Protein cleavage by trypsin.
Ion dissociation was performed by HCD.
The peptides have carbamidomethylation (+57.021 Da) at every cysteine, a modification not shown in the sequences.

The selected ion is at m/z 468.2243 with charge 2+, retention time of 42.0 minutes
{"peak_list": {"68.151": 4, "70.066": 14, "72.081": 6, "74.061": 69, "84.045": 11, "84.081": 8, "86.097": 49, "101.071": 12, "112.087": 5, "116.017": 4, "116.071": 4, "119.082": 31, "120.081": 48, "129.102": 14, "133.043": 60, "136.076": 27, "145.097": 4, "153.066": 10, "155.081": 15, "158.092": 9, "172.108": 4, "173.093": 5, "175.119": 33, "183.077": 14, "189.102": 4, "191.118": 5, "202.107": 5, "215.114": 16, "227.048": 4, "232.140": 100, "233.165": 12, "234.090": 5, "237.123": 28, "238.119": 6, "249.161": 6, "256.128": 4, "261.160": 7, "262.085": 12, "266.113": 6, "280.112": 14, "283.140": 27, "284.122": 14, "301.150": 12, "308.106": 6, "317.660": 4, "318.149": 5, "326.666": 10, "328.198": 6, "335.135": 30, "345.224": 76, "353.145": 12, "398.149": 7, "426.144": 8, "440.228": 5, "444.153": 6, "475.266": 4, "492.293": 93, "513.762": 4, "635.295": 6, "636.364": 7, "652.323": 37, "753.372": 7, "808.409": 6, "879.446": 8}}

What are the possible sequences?
[Gln->pyro-Glu]-QATCFLGR 99%

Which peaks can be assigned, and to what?
74.061: immonium T
84.045: a1
86.097: immonium L/I
101.071: immonium Q
112.087: immonium R-NH3
120.081: immonium F
133.043: immonium C(cam)
145.097: internal-AT-CO
155.081: a2
158.092: y1-NH3
173.093: internal-AT
175.119: y1
183.077: b2
215.114: y2-NH3
232.140: y2
233.165: internal-FL-CO
234.090: internal-TC-CO
256.128: a3
261.160: internal-FL
262.085: internal-TC
266.113: b3-H2O
280.112: internal-CF-CO
284.122: b3
308.106: internal-CF
318.149: y5-NH3++
326.666: y5++
328.198: y3-NH3
345.224: y3
426.144: b4-H2O
444.153: b4
475.266: y4-NH3
492.293: y4
635.295: y5-NH3
652.323: y5
753.372: y6

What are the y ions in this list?
y1, y2, y3, y4, y5 and y6.